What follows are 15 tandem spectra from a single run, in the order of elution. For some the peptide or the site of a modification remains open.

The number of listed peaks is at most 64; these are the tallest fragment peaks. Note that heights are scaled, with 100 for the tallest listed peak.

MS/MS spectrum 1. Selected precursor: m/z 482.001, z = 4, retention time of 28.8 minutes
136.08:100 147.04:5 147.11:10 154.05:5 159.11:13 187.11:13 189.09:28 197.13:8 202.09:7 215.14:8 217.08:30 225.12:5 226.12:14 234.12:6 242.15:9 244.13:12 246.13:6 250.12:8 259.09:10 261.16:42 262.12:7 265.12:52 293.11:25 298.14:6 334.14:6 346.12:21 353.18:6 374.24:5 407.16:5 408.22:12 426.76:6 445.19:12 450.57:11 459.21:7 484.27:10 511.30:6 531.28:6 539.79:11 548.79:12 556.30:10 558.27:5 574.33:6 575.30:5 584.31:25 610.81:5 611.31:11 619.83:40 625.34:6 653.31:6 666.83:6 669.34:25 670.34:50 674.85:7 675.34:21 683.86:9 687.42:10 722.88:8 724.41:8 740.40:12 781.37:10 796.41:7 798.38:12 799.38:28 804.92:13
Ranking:
1. VSEELQAAEDKVNHLNK with an M+1 precursor (confidence 0.99)
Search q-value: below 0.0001
Taxon: Psylliodes chrysocephalus
What each peak is:
ion	m/z
y1	147.11
a2	159.11
b2	187.11
y2-NH3	244.13
y2	261.16
b3-H2O	298.14
int SEE	346.12
y3	374.24
y7^2	426.76
b4	445.19
int SEEL	459.21
y8^2	484.27
y4	511.30
y9-H2O^2	539.79
y9^2	548.79
b5	558.27
y10-H2O^2	575.30
y10^2	584.31
y11-NH3^2	611.31
y11^2	619.83
y5	625.34
y12-H2O^2	674.85
y12-NH3^2	675.34
y12^2	683.86
y6	724.41
y13^2	740.40
y14-NH3^2	796.41
y14^2	804.92

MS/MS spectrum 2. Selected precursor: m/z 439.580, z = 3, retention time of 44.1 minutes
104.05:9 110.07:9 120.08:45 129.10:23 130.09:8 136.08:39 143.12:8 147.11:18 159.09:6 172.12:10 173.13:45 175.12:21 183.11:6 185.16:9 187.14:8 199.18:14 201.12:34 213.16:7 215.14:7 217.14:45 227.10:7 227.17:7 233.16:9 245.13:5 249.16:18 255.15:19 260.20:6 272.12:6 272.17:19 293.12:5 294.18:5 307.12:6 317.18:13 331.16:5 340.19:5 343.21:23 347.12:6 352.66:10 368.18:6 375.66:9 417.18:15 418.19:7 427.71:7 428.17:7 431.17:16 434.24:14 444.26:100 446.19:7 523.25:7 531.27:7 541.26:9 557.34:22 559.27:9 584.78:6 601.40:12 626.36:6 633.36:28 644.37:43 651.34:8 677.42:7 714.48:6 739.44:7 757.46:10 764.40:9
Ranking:
1. LSSDGVLSITAPR with an M+1 precursor (confidence 0.99)
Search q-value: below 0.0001
What each peak is:
ion	m/z
a2	173.13
y1	175.12
b2-H2O	183.11
int VL-CO	185.16
int IT-CO	187.14
b2	201.12
int VL	213.16
int IT	215.14
y2-NH3	255.15
int DGV	272.12
y2	272.17
y3	343.21
int SSDG	347.12
y4	444.26
a6	531.27
b6-H2O	541.26
y5	557.34
b6	559.27
y6-H2O	626.36
y6	644.37
y7-H2O	739.44
y7	757.46

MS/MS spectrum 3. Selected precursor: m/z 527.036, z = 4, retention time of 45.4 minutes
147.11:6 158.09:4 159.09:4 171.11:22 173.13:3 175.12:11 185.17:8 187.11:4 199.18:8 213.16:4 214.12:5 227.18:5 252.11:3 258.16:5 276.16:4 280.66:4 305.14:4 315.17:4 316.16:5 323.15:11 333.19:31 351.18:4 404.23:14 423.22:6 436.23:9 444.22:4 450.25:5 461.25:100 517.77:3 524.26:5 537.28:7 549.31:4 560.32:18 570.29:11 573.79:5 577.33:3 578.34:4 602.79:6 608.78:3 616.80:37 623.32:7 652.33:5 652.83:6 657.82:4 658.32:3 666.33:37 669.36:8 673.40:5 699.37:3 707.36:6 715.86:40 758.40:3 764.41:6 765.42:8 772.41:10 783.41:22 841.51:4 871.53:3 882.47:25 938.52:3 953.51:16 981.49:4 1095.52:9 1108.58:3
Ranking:
1. NAHLTMDVVNHVVLVGAGTR with an M+2 precursor (confidence 0.99)
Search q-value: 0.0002
Taxon: Psylliodes chrysocephalus
What each peak is:
ion	m/z
a2	158.09
y1	175.12
int VL-CO	185.17
int VL	213.16
int VN	214.12
int NH	252.11
y6^2	280.66
b3-H2O	305.14
y3-NH3	316.16
b3	323.15
y3	333.19
int VNH	351.18
y4	404.23
b4	436.23
y5-NH3	444.22
int VVNH	450.25
y5	461.25
b5	537.28
y6	560.32
b11^2	616.80
b12^2	666.33
y7	673.40
b13-NH3^2	707.36
b13^2	715.86
b14^2	772.41
y9	871.53
y17-NH3^2	882.47
b10	1095.52

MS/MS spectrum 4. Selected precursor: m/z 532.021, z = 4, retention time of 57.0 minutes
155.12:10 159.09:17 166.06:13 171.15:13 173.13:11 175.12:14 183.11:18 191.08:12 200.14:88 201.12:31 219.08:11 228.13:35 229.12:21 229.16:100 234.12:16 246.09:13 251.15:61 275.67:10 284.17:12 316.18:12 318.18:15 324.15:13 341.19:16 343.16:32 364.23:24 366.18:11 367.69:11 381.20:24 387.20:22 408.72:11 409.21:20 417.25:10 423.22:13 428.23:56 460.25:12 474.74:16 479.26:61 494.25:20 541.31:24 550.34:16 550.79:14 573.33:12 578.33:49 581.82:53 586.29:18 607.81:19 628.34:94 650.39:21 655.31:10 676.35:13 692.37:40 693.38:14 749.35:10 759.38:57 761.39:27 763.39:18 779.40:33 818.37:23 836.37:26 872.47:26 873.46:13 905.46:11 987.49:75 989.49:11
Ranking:
1. IHLDVNSMNIDLMSISGHK with an M+1 precursor (confidence 0.99)
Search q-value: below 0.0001
Taxon: Psylliodes chrysocephalus
What each peak is:
ion	m/z
int SI-CO	173.13
int SI-H2O	183.11
int SM-CO	191.08
int NI-CO	200.14
int SI	201.12
int SM	219.08
int NI	228.13
int LD	229.12
int MN	246.09
b2	251.15
y2	284.17
y3	341.19
int NID	343.16
b3	364.23
int HLD	366.18
b7-H2O^2	381.20
y4	428.23
b4	479.26
y9^2	494.25
y5	541.31
a5	550.34
y10^2	550.79
b5	578.33
y11^2	607.81
y6	628.34
b6	692.37
y7	759.38
b7-H2O	761.39
b7	779.40
y8	872.47
y9	987.49
b18^2	989.49

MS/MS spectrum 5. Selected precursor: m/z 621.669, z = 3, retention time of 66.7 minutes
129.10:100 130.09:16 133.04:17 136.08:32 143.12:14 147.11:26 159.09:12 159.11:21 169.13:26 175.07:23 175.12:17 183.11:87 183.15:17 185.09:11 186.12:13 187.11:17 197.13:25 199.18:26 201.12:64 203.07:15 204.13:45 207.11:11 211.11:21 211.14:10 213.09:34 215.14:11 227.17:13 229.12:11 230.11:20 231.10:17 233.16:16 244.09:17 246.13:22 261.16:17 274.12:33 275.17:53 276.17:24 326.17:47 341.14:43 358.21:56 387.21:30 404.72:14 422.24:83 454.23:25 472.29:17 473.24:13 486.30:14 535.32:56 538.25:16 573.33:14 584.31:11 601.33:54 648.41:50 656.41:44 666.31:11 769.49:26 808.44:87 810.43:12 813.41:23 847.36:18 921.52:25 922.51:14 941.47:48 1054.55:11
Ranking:
1. KFPVEPDQLC[+57.0215]LIFAGK with an M+1 precursor (confidence 0.99)
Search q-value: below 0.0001
Taxon: Psylliodes chrysocephalus
What each peak is:
ion	m/z
y1-H2O	129.10
y1-NH3	130.09
imm C(cam)	133.04
y1	147.11
y2-H2O	186.12
y2-NH3	187.11
y2	204.13
y3	275.17
b2	276.17
int PVE	326.17
int PDQ	341.14
int LC[+57.0215]L	387.21
y7^2	404.72
y4	422.24
int PDQL	454.23
b4	472.29
int FPVE	473.24
y5	535.32
int PVEPD	538.25
b5-NH3	584.31
b5	601.33
y6	648.41
int PVEPDQ	666.31
y7	808.44
b7	813.41
y8	921.52
b8	941.47
b9	1054.55

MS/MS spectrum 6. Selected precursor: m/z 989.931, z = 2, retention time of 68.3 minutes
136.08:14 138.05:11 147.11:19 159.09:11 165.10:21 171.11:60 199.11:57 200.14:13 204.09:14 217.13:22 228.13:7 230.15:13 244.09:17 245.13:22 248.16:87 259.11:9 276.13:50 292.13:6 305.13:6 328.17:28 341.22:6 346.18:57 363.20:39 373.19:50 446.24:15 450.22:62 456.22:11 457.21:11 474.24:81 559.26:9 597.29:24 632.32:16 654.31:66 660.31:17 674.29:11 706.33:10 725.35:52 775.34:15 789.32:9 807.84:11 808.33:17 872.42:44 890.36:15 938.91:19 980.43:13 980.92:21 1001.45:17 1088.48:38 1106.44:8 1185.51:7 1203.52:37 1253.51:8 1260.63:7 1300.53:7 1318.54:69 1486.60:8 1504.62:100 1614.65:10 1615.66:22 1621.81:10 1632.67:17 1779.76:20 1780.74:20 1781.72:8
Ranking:
1. TPFQWDDSEFAGFSDTK with an M+1 precursor (confidence 0.99)
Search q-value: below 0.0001
Taxon: Psylliodes chrysocephalus
What each peak is:
ion	m/z
y1	147.11
imm W	159.09
a2	171.11
b2	199.11
int PF-CO	217.13
y2-H2O	230.15
int PF	245.13
y2	248.16
int FQ	276.13
int GFS	292.13
b3-H2O	328.17
b3	346.18
int PFQ	373.19
a4	446.24
y4	450.22
b4-H2O	456.22
b4-NH3	457.21
b4	474.24
y5	597.29
a5	632.32
y6	654.31
b5	660.31
y7	725.35
b6	775.34
int PFQWDD	789.32
y14-H2O^2	807.84
y14-NH3^2	808.33
y8	872.42
b7	890.36
y16^2	938.91
p-H2O^2	980.43
p-NH3^2	980.92
y9	1001.45
y10	1088.48
b9	1106.44
y11-H2O	1185.51
y11	1203.52
b10	1253.51
y12-H2O	1300.53
y12	1318.54
y13-H2O	1486.60
y13	1504.62
b14	1615.66
y14	1632.67
y15	1779.76

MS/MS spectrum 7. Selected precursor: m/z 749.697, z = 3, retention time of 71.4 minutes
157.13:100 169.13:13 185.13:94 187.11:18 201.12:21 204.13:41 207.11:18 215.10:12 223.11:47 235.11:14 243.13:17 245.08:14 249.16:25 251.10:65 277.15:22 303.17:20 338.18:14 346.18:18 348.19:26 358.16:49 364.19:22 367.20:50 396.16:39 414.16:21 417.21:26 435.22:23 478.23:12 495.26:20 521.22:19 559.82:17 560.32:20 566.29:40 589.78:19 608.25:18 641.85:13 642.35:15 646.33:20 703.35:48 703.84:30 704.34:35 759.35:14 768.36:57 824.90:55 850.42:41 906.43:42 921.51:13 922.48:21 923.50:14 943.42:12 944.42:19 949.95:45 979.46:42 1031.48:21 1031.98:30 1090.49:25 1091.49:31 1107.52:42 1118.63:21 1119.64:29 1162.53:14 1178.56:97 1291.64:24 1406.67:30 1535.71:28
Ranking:
1. LAYSYLEDIAQEFHAQYGK with an M+1 precursor (confidence 0.99)
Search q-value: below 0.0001
Taxon: Psylliodes chrysocephalus
What each peak is:
ion	m/z
a2	157.13
b2	185.13
y2-NH3	187.11
y2	204.13
int AY-CO	207.11
int YS-CO	223.11
int AY	235.11
int LE	243.13
int ED	245.08
int YL-CO	249.16
int YS	251.10
int YL	277.15
int SYL-H2O	346.18
b3	348.19
int LED	358.16
int SYL	364.19
y3	367.20
int YSY-H2O	396.16
int YSY	414.16
b4-H2O	417.21
b4	435.22
y4-NH3	478.23
y4	495.26
int YLED	521.22
y5	566.29
y10^2	589.78
y11^2	646.33
y6	703.35
y12^2	703.84
y12^2 M+1	704.34
y13-H2O^2	759.35
y13^2	768.36
y14^2	824.90
y7	850.42
y15^2	906.43
y16^2	949.95
y8	979.46
y17^2	1031.48
y17^2 M+1	1031.98
y9-NH3	1090.49
y9-NH3 M+1	1091.49
y9	1107.52
y10	1178.56
y11	1291.64
y12	1406.67
y13	1535.71

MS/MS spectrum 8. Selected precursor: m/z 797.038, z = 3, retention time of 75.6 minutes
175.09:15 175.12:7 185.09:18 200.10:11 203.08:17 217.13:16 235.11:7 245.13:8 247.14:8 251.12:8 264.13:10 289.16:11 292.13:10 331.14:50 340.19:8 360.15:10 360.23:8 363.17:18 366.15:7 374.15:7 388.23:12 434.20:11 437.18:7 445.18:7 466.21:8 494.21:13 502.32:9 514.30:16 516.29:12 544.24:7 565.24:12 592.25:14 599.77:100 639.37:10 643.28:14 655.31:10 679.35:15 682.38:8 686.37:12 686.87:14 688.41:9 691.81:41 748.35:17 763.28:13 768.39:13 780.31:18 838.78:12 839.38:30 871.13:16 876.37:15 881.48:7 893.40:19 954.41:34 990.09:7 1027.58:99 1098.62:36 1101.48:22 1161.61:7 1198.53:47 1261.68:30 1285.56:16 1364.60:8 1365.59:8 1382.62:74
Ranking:
1. FMQNAMGIIPSPFDC[+57.0215]YQVNR with an M+1 precursor (confidence 0.99)
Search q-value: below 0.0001
Taxon: Psylliodes chrysocephalus
What each peak is:
ion	m/z
int AM-CO	175.09
y1	175.12
int PS	185.09
int AM	203.08
int PF-CO	217.13
int PF	245.13
a2	251.12
int YQ-CO	264.13
y2	289.16
int YQ	292.13
int PFD	360.15
int MQN	374.15
y3	388.23
int MQNA	445.18
y4	516.29
int PSPFD	544.24
b5	592.25
y9^2	599.77
y10^2	643.28
y5	679.35
y11^2	691.81
y12^2	748.35
b7-NH3	763.28
b7	780.31
y6	839.38
b8-NH3	876.37
b8	893.40
y7	954.41
y8	1101.48
y9	1198.53
y10	1285.56
y11-H2O	1364.60
y11-NH3	1365.59
y11	1382.62

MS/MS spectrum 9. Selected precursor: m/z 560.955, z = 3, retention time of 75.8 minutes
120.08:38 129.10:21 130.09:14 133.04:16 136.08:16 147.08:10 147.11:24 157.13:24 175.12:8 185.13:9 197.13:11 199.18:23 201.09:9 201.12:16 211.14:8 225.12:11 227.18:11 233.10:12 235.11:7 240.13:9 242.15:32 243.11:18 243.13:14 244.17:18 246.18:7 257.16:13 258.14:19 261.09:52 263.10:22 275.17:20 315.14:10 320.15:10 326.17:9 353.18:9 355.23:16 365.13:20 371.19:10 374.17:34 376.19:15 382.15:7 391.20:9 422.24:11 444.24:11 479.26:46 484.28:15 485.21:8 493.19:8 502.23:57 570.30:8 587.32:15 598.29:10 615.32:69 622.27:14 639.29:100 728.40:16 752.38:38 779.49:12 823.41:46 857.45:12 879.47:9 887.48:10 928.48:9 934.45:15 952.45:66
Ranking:
1. MEIQLIEALC[+57.0215]GFQK with an M+1 precursor (confidence 0.99)
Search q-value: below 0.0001
Taxon: Psylliodes chrysocephalus
What each peak is:
ion	m/z
imm F	120.08
y1-H2O	129.10
y1-NH3	130.09
imm C(cam)	133.04
y1	147.11
int AL-CO	157.13
int AL	185.13
int LI-CO	199.18
int EA	201.09
int EI-H2O	225.12
int LI	227.18
a2	233.10
y4^2	240.13
int IQ	242.15
int EI	243.13
y2-H2O	257.16
y2-NH3	258.14
b2	261.09
y2	275.17
y5^2	320.15
int EIQ-H2O	353.18
int IQL	355.23
int C[+57.0215]GF	365.13
int EIQ	371.19
b3	374.17
y3	422.24
y4	479.26
b4-NH3	485.21
int C[+57.0215]GFQ	493.19
b4	502.23
a5	587.32
b5-NH3	598.29
b5	615.32
y5-NH3	622.27
y5	639.29
b6	728.40
y6	752.38
y7	823.41
b7	857.45
b8	928.48
y8-H2O	934.45
y8	952.45

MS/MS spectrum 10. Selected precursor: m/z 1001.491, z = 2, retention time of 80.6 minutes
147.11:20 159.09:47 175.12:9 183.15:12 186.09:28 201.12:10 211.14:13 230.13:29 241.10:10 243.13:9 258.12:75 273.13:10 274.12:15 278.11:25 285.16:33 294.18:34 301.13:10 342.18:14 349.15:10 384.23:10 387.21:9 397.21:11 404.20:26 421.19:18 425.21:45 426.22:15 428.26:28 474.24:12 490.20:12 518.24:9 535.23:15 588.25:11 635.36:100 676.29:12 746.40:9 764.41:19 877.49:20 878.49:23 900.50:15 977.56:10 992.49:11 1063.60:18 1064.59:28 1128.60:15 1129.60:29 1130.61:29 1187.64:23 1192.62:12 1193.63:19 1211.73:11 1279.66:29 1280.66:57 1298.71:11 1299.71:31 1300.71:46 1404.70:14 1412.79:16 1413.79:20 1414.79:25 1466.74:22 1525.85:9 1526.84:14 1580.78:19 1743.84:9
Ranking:
1. WAYNWSESVLEPIMFK with an M+2 precursor (confidence 0.90)
2. WAYN[+0.9840]WSESVLEPIMFK with an M+1 precursor (confidence 0.05)
The extra dalton could be deamidation or an isotope peak.
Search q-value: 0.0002
Taxon: Psylliodes chrysocephalus
What each peak is, assuming the first:
ion	m/z
y1	147.11
imm W	159.09
a2	230.13
b2	258.12
y2	294.18
int PIM	342.18
int AYN	349.15
b3	421.19
b4	535.23
y5	635.36
y6-H2O	746.40
y6	764.41
y7	877.49
y7 M+1	878.49
y9	1063.60
y9 M+1	1064.59
y10	1192.62
y10 M+1	1193.63
y11	1279.66
y11 M+1	1280.66

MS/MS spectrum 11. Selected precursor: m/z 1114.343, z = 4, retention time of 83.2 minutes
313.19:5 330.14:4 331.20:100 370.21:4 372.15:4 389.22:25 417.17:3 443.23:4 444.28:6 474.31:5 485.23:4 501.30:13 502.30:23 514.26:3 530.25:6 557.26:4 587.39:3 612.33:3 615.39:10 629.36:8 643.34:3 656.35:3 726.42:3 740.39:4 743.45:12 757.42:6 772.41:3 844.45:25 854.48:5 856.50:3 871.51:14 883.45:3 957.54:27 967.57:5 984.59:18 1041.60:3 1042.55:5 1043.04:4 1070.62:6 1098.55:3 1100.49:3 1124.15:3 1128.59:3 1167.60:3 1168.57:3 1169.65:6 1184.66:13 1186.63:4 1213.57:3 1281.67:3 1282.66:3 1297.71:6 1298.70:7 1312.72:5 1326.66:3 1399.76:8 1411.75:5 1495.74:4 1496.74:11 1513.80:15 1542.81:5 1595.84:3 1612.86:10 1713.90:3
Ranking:
1. FQLILQQIGQQNMGLNQELLSSQNIVNSQNILSQQGLPSK with an M+3 precursor (confidence 0.80)
2. FQLILQQIGQQNMGLN[+0.9840]QELLSSQNIVNSQNILSQQGLPSK with an M+2 precursor (confidence 0.05)
3. FQLILQQIGQQNMGLNQELLSSQN[+0.9840]IVNSQNILSQQGLPSK with an M+2 precursor (confidence 0.05)
The extra dalton could be deamidation or an isotope peak.
Taxon: Psylliodes chrysocephalus
What each peak is, assuming the first:
ion	m/z
y3-H2O	313.19
int SQN	330.14
y3	331.20
y7-H2O^2	370.21
int NQE	372.15
b3	389.22
int SQNI	443.23
y4	444.28
a4	474.31
y5	501.30
b4	502.30
a5	587.39
y6-NH3	612.33
b5	615.39
y6	629.36
b6-NH3	726.42
y7-NH3	740.39
b6	743.45
y7	757.42
y8	844.45
b7-NH3	854.48
b7	871.51
y9	957.54
b8-NH3	967.57
b8	984.59
b9	1041.60
y10	1070.62
y11	1184.66
b11	1297.71
y12	1312.72
y13	1399.76
b12	1411.75
y14	1513.80
b13	1542.81
y15-NH3	1595.84
y15	1612.86

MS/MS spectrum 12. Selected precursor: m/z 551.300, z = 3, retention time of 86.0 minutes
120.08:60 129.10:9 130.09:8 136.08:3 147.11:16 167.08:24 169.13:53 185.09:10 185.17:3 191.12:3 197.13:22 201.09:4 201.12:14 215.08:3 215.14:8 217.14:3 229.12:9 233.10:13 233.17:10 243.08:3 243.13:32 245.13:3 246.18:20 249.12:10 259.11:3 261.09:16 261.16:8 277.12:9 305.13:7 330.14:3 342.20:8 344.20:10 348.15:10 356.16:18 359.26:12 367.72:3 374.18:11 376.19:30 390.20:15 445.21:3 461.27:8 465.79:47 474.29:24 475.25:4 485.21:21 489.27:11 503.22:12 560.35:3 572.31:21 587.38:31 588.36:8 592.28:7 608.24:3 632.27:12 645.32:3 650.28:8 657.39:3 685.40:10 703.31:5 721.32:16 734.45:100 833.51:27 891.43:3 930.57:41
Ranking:
1. EMLEFAPVFLDIVK with an M+1 precursor (confidence 0.99)
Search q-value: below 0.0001
Taxon: Psylliodes chrysocephalus
What each peak is:
ion	m/z
imm F	120.08
y1-H2O	129.10
y1-NH3	130.09
y1	147.11
int PV-CO	169.13
int PV	197.13
int LD-CO	201.12
int LE-CO	215.14
int ML-CO	217.14
int LD	229.12
a2	233.10
int FL-CO	233.17
b2-H2O	243.08
int LE	243.13
int ML	245.13
y2	246.18
int EF-CO	249.12
int EF-H2O	259.11
b2	261.09
int FL	261.16
int EF	277.12
int EFA-H2O	330.14
int LDI	342.20
int PVF	344.20
int EFA	348.15
b3-H2O	356.16
y3	359.26
y6^2	367.72
b3	374.18
int FLD	376.19
int LEF	390.20
int EFAP	445.21
y8^2	465.79
y4	474.29
int VFLD	475.25
b4-H2O	485.21
int FLDI	489.27
b4	503.22
int PVFLD	572.31
y5	587.38
b5-H2O	632.27
b5	650.28
b6-H2O	703.31
b6	721.32
y6	734.45
y7	833.51
y8	930.57

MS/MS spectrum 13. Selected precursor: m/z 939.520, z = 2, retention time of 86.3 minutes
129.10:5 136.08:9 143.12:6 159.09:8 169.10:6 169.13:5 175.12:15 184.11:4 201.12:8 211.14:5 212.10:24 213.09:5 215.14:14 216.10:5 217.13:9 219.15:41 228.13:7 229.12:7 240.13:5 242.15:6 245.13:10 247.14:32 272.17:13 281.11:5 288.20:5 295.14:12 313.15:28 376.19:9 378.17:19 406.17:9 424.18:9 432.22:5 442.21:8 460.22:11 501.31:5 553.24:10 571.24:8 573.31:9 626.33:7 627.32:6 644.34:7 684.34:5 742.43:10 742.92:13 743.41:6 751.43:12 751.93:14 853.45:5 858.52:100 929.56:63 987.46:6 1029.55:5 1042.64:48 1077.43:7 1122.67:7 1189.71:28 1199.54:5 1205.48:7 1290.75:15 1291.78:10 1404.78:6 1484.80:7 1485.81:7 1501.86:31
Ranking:
1. FVEPNTFLAPFLNVIR with an M+1 precursor (confidence 0.99)
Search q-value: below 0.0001
Taxon: Psylliodes chrysocephalus
What each peak is:
ion	m/z
int AP	169.10
y1	175.12
int PN-CO	184.11
int VE-CO	201.12
int PN	212.10
int NT	216.10
int PF-CO	217.13
a2	219.15
int LN	228.13
int VE	229.12
int PF	245.13
b2	247.14
y2	288.20
int PNT-H2O	295.14
int PNT	313.15
b3	376.19
int PNTF	460.22
y4	501.31
int PNTFLA	644.34
y13-H2O^2	742.43
y13-NH3^2	742.92
y13^2	751.43
y13^2 M+1	751.93
y7	858.52
y8	929.56
y9	1042.64
y10	1189.71
y11	1290.75
y13	1501.86

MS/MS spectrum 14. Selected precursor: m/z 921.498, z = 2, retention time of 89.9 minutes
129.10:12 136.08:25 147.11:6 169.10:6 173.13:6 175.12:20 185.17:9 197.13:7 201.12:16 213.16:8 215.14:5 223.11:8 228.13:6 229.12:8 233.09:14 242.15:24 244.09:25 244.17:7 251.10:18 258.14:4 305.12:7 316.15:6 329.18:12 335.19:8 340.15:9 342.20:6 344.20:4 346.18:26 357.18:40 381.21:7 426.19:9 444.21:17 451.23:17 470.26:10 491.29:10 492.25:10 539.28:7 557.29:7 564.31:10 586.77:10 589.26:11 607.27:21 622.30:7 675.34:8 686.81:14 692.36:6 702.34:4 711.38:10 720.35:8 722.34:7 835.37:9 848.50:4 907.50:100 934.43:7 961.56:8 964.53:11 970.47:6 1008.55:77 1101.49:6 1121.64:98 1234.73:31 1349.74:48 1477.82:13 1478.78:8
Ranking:
1. YSLQDILTPVFIFER with an M+1 precursor (confidence 0.99)
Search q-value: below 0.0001
Taxon: Psylliodes chrysocephalus
What each peak is:
ion	m/z
imm Y	136.08
int SL-CO	173.13
y1	175.12
int PV	197.13
int SL	201.12
int LT	215.14
a2	223.11
int DI	229.12
b2-H2O	233.09
int LQ	242.15
int QD	244.09
b2	251.10
int SLQ	329.18
int DIL	342.20
int PVF	344.20
b3-H2O	346.18
int LQD	357.18
int SLQD	444.21
y3	451.23
int LQDI	470.26
b4	492.25
y4	564.31
b5-H2O	589.26
b5	607.27
a6	692.36
b6-H2O	702.34
y5	711.38
b6	720.35
y7	907.50
y8	1008.55
y9	1121.64
y10	1234.73
y11	1349.74
y12	1477.82

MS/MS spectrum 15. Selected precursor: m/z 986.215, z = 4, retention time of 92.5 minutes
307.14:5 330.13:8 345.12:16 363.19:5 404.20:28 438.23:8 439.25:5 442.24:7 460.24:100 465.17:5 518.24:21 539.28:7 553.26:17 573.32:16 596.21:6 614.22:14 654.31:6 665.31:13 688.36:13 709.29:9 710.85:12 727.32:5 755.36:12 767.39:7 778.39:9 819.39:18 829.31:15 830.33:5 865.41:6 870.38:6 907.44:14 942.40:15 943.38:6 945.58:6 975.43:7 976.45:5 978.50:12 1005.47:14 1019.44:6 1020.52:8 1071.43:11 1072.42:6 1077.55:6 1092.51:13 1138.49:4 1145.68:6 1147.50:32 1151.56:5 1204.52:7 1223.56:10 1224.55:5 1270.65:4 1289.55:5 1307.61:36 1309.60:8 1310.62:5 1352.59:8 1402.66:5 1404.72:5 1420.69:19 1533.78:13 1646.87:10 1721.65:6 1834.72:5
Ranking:
1. GPSPVDPNTIVDDLLIPC[+57.0215]SPGDSGAIEMSWMDIPSEK with an M+2 precursor (confidence 0.99)
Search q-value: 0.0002
Taxon: Psylliodes chrysocephalus
What each peak is:
ion	m/z
int VDD	330.13
int PC[+57.0215]S	345.12
y3	363.19
b5	438.23
y4	460.24
b6	553.26
y5	573.32
int PC[+57.0215]SPGD	614.22
y6	688.36
y7	819.39
b9	865.41
y18^2	975.43
y8	1005.47
b11	1077.55
y9	1092.51
y21-H2O^2	1138.49
y21^2	1147.50
b13	1307.61
y11	1352.59
b14	1420.69
b15	1533.78
b16	1646.87

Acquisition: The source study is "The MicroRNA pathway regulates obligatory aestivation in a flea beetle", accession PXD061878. Sample origin: Psylliodes chrysocephalus. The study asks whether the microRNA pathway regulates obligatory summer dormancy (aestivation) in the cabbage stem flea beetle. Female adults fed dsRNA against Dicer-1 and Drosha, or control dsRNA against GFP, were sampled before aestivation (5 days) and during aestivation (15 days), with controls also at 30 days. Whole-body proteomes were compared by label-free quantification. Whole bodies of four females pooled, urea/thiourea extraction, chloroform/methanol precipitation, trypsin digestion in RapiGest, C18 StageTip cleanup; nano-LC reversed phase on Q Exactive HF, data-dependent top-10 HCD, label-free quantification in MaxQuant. Sample details: material: whole body, adult females (pool of 4). For digestion, trypsin was used. Which fragmentation method? HCD.